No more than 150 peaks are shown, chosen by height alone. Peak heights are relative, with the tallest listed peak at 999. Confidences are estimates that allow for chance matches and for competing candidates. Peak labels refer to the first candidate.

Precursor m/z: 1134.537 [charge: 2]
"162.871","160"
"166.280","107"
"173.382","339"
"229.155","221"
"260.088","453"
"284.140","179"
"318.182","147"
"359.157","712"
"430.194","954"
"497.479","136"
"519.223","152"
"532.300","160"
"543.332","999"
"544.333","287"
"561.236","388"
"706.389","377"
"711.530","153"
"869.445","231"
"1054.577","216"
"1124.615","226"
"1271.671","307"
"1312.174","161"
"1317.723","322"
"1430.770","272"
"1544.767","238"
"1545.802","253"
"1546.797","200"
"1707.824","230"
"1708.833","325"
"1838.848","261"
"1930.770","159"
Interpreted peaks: 260.088 b2, 284.140 internal PW, 359.157 b3, 430.194 b4, 543.332 y4, 544.333 y4 13C, 561.236 b5, 706.389 y5, 869.445 y6, 1124.615 y9, 1271.671 y10, 1544.767 y13, 1707.824 y14, 1708.833 y14 13C, 1838.848 y15
ID: (cam)-SDVAMYDSAFAALYYPWIK
Match confidence: 0.75
Lower-ranked matches: none
Observed mass: 2267.059 Da

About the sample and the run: Derived from Ferrimicrobium acidiphilum DSM 19497. The peptides come from proteins digested with trypsin. Spectra were recorded on Orbitrap Fusion using HCD fragmentation.